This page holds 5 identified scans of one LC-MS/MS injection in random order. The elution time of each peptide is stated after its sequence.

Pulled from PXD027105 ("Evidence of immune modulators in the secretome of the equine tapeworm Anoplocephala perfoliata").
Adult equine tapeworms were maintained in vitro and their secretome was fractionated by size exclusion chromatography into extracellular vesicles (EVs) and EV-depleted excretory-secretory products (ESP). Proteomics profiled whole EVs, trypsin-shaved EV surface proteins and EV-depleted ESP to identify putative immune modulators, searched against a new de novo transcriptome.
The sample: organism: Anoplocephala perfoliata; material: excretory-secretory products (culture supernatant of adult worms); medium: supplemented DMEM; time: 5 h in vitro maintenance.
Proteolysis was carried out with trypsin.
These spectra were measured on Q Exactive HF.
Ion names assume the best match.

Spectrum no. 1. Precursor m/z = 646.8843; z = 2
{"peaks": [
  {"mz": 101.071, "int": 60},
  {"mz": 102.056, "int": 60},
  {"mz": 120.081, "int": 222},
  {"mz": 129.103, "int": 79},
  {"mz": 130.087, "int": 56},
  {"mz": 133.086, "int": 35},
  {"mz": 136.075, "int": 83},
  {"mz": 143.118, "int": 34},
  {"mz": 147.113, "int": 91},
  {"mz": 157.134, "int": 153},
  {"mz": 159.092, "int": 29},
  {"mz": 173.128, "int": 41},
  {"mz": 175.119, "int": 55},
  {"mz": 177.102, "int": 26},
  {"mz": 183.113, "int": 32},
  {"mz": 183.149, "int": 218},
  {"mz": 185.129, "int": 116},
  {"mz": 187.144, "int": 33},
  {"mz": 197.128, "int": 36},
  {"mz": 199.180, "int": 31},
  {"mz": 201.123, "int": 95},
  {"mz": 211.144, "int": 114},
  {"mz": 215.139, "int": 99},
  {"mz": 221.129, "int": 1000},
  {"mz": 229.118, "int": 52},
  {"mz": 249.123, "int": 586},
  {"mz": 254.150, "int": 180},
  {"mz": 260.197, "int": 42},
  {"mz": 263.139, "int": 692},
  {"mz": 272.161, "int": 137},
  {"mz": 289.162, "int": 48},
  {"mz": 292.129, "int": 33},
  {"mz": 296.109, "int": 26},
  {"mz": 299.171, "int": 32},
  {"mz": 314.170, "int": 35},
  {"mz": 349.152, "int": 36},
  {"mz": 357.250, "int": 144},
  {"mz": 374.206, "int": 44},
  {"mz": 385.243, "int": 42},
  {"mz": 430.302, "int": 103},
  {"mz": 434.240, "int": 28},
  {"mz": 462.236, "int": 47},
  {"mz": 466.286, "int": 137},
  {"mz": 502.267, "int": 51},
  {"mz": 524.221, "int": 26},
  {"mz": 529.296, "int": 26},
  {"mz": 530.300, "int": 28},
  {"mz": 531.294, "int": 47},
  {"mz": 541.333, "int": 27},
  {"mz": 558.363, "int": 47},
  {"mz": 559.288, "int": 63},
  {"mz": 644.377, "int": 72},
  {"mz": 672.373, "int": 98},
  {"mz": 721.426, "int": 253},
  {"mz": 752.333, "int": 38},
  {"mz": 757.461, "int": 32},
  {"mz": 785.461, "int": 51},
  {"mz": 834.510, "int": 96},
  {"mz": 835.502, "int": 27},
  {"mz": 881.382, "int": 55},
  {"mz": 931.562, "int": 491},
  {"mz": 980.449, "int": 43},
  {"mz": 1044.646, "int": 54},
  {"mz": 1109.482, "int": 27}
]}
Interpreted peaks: [(147.113, "y1 +K"), (260.197, "y2 +L"), (430.302, "y4 +GL"), (558.363, "y5 +Q"), (721.426, "y6 +Y"), (834.510, "y7 +I"), (931.562, "y8 +P"), (466.286, "y8^2"), (1044.646, "y9 +L"), (249.123, "b2 +TF"), (129.103, "y1-18"), (130.087, "y1-17"), (541.333, "y5-17"), (221.129, "a2"), (183.149, "int(LP-28)"), (211.144, "int(LP)"), (292.129, "int(YQ)"), (299.171, "int(QGL)"), (349.152, "int(YQG)"), (374.206, "int(PIY)"), (462.236, "int(IYQG)"), (502.267, "int(PIYQ)"), (559.288, "int(PIYQG)"), (672.373, "int(PIYQGL)"), (101.071, "imm. Q"), (120.081, "imm. F"), (136.075, "imm. Y")]
Shortlist:
* TFLPIYQGLLK (confidence 99%)
RT: 21.2 min

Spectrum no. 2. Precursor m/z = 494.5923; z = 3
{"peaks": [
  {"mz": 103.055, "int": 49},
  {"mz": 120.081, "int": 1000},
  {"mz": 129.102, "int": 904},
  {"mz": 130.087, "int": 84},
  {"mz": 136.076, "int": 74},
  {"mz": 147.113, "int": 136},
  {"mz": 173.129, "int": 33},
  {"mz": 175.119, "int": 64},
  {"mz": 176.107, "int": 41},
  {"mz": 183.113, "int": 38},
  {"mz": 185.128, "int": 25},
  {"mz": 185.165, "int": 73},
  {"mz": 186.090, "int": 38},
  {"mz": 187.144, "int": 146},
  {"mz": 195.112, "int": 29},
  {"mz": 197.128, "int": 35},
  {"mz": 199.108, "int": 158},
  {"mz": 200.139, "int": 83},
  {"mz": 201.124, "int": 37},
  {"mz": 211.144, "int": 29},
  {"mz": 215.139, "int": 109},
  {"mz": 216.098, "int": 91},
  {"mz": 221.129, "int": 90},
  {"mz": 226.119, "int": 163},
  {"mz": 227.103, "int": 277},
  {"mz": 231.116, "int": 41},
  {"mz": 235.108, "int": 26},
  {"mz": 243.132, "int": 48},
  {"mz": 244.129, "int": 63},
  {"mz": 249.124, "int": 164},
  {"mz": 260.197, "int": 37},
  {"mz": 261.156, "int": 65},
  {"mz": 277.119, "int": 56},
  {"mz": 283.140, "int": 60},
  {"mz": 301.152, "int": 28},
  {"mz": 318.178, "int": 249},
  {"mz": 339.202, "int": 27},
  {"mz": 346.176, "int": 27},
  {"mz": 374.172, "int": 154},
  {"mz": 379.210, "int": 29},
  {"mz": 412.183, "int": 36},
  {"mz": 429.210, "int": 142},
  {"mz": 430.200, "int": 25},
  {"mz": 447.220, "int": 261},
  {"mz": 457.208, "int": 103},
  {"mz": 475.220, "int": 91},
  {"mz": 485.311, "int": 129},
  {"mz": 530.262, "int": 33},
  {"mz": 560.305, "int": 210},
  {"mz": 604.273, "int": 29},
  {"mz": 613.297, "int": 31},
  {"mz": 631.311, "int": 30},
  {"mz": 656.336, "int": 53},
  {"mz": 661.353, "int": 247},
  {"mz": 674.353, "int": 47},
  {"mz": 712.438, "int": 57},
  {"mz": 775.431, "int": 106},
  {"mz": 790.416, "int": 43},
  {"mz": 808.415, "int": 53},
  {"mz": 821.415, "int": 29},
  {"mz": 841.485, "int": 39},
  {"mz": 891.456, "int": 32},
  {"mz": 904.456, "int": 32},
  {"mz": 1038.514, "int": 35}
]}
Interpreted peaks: [(147.113, "y1 +K"), (261.156, "y2 +N"), (318.178, "y3 +G"), (447.220, "y4 +E"), (560.305, "y5 +L"), (661.353, "y6 +T"), (808.415, "y7 +F"), (200.139, "b2 +AK"), (674.353, "b6"), (821.415, "b7 +F"), (129.102, "y1-18"), (130.087, "y1-17"), (244.129, "y2-17"), (301.152, "y3-17"), (429.210, "y4-18"), (790.416, "y7-18"), (891.456, "y8-18"), (183.113, "b2-17"), (656.336, "b6-18"), (904.456, "b8-18"), (187.144, "int(TL-28)"), (197.128, "int(TL-18)"), (199.108, "int(PE-28)"), (215.139, "int(TL)"), (221.129, "int(FT-28)"), (227.103, "int(PE)"), (243.132, "int(LE)"), (249.124, "int(FT)"), (277.119, "int(EF)"), (374.172, "int(PEF)"), (475.220, "int(PEFT)"), (120.081, "imm. F")]
Shortlist:
* AKPEFTFTLEGNK (confidence 99%)
RT: 16.6 min

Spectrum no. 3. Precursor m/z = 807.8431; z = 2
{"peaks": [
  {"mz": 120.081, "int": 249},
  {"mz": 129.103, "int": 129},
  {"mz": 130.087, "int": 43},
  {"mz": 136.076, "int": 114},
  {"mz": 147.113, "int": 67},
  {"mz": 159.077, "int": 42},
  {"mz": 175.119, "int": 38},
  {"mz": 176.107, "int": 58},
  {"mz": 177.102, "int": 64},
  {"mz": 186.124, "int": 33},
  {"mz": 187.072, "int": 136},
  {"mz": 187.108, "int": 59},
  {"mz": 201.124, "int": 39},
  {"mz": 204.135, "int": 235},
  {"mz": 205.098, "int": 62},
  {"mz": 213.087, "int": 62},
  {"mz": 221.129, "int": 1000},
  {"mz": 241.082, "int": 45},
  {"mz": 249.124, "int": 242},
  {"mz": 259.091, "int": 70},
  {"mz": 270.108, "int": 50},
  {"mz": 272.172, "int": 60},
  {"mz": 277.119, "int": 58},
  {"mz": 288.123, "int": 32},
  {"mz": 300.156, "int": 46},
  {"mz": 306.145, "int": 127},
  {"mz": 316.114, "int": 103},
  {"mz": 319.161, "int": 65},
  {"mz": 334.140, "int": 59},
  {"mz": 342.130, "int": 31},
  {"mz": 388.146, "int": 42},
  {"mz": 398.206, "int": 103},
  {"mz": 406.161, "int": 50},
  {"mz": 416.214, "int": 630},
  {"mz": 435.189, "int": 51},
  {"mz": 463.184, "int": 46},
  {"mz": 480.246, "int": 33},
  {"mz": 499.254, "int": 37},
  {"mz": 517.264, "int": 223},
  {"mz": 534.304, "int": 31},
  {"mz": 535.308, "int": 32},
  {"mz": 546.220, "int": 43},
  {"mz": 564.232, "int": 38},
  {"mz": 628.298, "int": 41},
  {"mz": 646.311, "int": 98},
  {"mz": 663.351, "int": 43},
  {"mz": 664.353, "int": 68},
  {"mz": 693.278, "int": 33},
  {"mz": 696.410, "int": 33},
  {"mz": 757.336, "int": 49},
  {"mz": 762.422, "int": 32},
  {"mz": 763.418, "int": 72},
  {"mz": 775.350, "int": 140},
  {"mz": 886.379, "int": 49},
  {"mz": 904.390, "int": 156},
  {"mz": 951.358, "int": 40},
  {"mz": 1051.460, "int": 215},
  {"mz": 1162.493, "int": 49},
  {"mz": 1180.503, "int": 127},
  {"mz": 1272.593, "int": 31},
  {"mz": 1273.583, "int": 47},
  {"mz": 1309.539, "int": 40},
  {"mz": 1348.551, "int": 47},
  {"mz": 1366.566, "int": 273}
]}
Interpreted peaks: [(147.113, "y1 +K"), (204.135, "y2 +G"), (319.161, "y3 +D"), (416.214, "y4 +P"), (517.264, "y5 +T"), (646.311, "y6 +E"), (775.350, "y7 +E"), (904.390, "y8 +E"), (1051.460, "y9 +F"), (1180.503, "y10 +E"), (1309.539, "y11 +E"), (1366.566, "y12 +G"), (249.124, "b2 +TF"), (306.145, "b3 +G"), (435.189, "b4 +E"), (564.232, "b5 +E"), (129.103, "y1-18"), (130.087, "y1-17"), (186.124, "y2-18"), (187.108, "y2-17"), (398.206, "y4-18"), (499.254, "y5-18"), (628.298, "y6-18"), (757.336, "y7-18"), (886.379, "y8-18"), (1162.493, "y10-18"), (1348.551, "y12-18"), (546.220, "b5-18"), (221.129, "a2"), (159.077, "int(GE-28)"), (177.102, "int(FG-28)"), (187.072, "int(GE)"), (205.098, "int(FG)"), (213.087, "int(PD)"), (241.082, "int(EE-18)"), (259.091, "int(EE)"), (270.108, "int(PDG)"), (277.119, "int(EF)"), (316.114, "int(GEE)"), (334.140, "int(FGE)"), (406.161, "int(EEF)"), (463.184, "int(FGEE)"), (120.081, "imm. F")]
Shortlist:
* TFGEEFEEETPDGK (confidence 99%)
RT: 16.8 min

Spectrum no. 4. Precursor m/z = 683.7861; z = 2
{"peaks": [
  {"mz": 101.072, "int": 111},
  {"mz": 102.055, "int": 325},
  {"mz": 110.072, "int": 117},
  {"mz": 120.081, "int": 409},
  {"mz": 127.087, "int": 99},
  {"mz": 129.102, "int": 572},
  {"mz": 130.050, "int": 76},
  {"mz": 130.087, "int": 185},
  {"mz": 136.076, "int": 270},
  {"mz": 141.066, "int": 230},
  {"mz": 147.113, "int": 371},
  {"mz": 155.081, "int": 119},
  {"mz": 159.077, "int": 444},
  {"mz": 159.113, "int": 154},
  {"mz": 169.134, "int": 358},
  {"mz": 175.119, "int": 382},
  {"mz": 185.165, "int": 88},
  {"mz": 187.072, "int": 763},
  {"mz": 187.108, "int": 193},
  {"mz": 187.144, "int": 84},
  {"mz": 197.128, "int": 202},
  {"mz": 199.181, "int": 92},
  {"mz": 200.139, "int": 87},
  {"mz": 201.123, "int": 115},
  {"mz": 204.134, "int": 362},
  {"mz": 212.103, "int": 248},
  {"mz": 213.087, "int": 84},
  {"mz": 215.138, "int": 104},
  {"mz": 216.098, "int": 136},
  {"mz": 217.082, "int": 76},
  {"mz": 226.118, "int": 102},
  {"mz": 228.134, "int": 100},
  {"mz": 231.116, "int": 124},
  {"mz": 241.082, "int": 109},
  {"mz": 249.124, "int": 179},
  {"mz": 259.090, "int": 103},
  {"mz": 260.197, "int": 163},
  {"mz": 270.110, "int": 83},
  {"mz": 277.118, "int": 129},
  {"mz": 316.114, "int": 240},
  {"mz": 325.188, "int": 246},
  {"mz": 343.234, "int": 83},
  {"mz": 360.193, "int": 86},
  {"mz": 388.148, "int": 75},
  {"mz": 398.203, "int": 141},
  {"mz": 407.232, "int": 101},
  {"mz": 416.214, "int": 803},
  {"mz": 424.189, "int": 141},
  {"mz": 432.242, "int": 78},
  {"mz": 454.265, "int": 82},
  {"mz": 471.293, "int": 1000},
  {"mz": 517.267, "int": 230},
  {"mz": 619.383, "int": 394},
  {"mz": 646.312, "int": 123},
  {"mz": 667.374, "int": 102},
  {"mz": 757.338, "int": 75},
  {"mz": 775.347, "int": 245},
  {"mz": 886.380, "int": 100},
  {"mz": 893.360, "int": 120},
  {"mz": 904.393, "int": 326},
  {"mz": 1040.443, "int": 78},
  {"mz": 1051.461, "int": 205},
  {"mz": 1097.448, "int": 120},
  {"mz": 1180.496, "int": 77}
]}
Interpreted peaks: [(147.113, "y1 +K"), (204.134, "y2 +G"), (416.214, "y4 +PD"), (517.267, "y5 +T"), (775.347, "y7 +EE"), (904.393, "y8 +E"), (1051.461, "y9 +F"), (1180.496, "y10 +E"), (187.072, "b2 +GE"), (316.114, "b3 +E"), (129.102, "y1-18"), (130.087, "y1-17"), (187.108, "y2-17"), (398.203, "y4-18"), (757.338, "y7-18"), (886.380, "y8-18"), (159.077, "a2"), (213.087, "int(PD)"), (249.124, "int(EF-28)"), (270.110, "int(PDG)"), (277.118, "int(EF)"), (102.055, "imm. E"), (120.081, "imm. F")]
Shortlist:
* GEEFEEETPDGK (confidence 99%)
RT: 14.3 min

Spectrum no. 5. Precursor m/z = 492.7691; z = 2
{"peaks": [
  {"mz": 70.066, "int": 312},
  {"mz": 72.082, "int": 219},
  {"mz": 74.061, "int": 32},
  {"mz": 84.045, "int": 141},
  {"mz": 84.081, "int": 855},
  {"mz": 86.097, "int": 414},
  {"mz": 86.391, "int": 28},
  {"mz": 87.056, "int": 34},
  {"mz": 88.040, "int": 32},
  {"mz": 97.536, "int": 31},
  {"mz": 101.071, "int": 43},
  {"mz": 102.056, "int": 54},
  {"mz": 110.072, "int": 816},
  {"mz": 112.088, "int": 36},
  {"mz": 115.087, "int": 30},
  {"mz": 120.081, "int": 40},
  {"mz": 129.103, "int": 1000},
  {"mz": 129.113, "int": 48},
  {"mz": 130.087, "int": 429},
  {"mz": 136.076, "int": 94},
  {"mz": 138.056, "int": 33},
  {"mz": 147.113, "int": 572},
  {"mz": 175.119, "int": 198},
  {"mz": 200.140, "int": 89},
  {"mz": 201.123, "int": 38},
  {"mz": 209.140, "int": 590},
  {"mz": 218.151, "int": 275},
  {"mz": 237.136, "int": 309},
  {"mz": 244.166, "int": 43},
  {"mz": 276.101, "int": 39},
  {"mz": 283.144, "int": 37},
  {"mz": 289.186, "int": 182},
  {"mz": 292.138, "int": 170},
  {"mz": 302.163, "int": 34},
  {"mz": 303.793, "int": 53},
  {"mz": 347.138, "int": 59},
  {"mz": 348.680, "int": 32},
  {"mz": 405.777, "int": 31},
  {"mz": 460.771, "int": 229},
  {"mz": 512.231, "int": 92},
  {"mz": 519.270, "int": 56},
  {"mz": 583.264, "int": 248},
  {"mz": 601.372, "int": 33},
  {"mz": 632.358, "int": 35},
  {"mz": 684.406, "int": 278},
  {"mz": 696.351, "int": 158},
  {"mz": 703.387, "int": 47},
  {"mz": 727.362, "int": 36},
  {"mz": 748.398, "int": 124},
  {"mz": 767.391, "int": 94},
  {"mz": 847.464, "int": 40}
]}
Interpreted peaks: [(147.113, "y1 +K"), (218.151, "y2 +A"), (289.186, "y3 +A"), (601.372, "y6 +QAI"), (748.398, "y7 +M[Oxidation]"), (847.464, "y8 +V"), (237.136, "b2 +HV"), (512.231, "b4 +M[Oxidation]Q"), (583.264, "b5 +A"), (292.138, "b5^2"), (696.351, "b6 +I"), (348.680, "b6^2"), (767.391, "b7 +A"), (129.103, "y1-18"), (130.087, "y1-17"), (200.140, "y2-18"), (201.123, "y2-17"), (684.406, "y7-64"), (519.270, "b5-64"), (632.358, "b6-64"), (703.387, "b7-64"), (209.140, "a2"), (460.771, "parent-64^2"), (276.101, "int(M[Oxidation]Q)"), (347.138, "int(M[Oxidation]QA)"), (72.082, "imm. V"), (84.045, "imm. Q-17"), (84.081, "imm. K-17"), (86.097, "imm. L/I"), (101.071, "imm. Q"), (110.072, "imm. H")]
Shortlist:
* HVM[Oxidation]QAIAAK (confidence 99%)
RT: 10.8 min